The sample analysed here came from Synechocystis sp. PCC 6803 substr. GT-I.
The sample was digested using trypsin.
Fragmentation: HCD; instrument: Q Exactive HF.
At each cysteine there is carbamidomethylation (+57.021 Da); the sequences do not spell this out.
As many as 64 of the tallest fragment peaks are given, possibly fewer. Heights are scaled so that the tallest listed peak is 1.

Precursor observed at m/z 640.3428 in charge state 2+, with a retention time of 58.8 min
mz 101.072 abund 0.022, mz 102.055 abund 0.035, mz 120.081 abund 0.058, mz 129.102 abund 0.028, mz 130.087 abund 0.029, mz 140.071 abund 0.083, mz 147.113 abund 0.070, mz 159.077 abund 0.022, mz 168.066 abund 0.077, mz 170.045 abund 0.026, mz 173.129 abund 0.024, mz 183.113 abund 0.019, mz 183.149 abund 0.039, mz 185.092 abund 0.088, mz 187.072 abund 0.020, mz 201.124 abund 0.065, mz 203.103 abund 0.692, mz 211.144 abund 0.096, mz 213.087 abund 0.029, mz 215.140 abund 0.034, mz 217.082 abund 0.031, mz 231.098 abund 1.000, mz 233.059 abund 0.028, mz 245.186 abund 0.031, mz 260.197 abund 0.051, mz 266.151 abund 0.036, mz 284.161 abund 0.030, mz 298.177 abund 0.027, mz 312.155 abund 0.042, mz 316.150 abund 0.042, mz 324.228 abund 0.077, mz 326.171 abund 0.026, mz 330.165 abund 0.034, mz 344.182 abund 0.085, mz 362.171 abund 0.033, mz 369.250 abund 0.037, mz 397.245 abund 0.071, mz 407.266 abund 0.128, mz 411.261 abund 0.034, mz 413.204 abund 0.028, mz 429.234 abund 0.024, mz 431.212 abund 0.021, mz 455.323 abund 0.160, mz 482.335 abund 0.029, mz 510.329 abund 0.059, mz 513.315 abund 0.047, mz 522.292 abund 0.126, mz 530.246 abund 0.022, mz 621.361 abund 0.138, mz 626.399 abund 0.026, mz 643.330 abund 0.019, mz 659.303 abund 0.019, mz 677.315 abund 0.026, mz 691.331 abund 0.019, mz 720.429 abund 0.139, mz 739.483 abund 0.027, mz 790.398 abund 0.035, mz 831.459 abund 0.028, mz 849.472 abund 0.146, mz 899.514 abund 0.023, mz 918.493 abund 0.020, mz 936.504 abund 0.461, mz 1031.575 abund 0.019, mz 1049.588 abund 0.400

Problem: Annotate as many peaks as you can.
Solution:
102.055,imm. E
120.081,imm. F
129.102,y1-18
130.087,y1-17
147.113,y1
173.129,internal LS-28
183.113,internal LS-18
201.124,internal LS
203.103,a2
213.087,b2-18
217.082,internal SE
231.098,b2
260.197,y2
312.155,internal ELS-18
316.150,internal SEV
326.171,b3-18
330.165,internal ELS
344.182,b3
362.171,internal VDF
407.266,y3
413.204,b4-18
429.234,internal LSEV
431.212,b4
522.292,y4
621.361,y5
720.429,y6
831.459,y7-18
849.472,y7
918.493,y8-18
936.504,y8
1031.575,y9-18
1049.588,y9

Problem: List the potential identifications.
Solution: TELSEVVDFLK
Confidence: almost certain, 99%
Next best: none

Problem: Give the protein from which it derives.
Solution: ATP-dependent zinc metalloprotease FtsH 4 (ftsH4, P73437), residues 184 to 194.

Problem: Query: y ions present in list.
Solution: y1, y2, y3, y4, y5, y6, y7, y8 and y9.

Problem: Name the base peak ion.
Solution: Assignment for m/z 231.098: b2, i.e. the first 2 residues (TE), charge 1+.

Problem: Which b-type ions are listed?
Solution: b2, b3 and b4.